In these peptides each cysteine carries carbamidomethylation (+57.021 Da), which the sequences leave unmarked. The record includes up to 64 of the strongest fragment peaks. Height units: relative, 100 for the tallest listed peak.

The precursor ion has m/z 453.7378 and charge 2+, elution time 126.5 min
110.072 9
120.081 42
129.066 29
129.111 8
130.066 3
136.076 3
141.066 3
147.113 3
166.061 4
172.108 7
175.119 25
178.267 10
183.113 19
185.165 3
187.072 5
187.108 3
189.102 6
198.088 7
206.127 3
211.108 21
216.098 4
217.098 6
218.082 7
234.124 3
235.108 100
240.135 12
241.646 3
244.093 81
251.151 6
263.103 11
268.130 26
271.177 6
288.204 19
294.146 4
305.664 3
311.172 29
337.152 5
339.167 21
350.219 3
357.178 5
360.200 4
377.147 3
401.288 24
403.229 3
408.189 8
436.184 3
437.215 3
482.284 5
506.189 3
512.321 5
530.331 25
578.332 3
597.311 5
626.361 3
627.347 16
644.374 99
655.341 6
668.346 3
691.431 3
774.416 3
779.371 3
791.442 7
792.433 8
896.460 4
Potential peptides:
1) N(+0.98)FNEILR, 99%
Elemental formula: C40H63N11O13
Calculated monoisotopic mass: 905.4607 Da
Explained intensity: 61%
Protein's organism: Rhizobium etli
Neutral mass: 905.461 Da
Peak annotations:
110.072 9 ?
120.081 42 imm F
129.066 29 ?
129.111 8 ?
130.066 3 ?
136.076 3 ?
141.066 3 ?
147.113 3 ?
166.061 4 ?
172.108 7 ?
175.119 25 y1
178.267 10 ?
183.113 19 ?
185.165 3 ?
187.072 5 ?
187.108 3 ?
189.102 6 ?
198.088 7 ?
206.127 3 ?
211.108 21 ?
216.098 4 internal NE-CO
217.098 6 ?
218.082 7 ?
234.124 3 ?
235.108 100 a2
240.135 12 ?
241.646 3 ?
244.093 81 internal NE
251.151 6 ?
263.103 11 b2
268.130 26 ?
271.177 6 y2-NH3
288.204 19 y2
294.146 4 ?
305.664 3 ?
311.172 29 ?
337.152 5 ?
339.167 21 internal NEI-H2O
350.219 3 ?
357.178 5 internal NEI
360.200 4 ?
377.147 3 b3
401.288 24 y3
403.229 3 ?
408.189 8 ?
436.184 3 ?
437.215 3 ?
482.284 5 ?
506.189 3 b4
512.321 5 y4-H2O
530.331 25 y4
578.332 3 ?
597.311 5 ?
626.361 3 y5-H2O
627.347 16 y5-NH3
644.374 99 y5
655.341 6 ?
668.346 3 ?
691.431 3 ?
774.416 3 y6-NH3
779.371 3 ?
791.442 7 y6
792.433 8 ?
896.460 4 ?

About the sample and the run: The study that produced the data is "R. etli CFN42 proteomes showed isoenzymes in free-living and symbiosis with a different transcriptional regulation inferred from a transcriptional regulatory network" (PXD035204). This one is from Rhizobium etli CFN 42. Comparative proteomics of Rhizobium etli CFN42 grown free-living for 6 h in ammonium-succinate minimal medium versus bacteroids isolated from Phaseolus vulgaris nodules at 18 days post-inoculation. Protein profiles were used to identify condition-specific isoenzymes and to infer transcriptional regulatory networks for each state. Recorded for this sample: strain: CFN42; material: free-living cells; setting: free-living culture; time: 6 h growth; medium: minimal medium with ammonium chloride and succinate. Digestion was done with trypsin. Instrument: LTQ, HCD.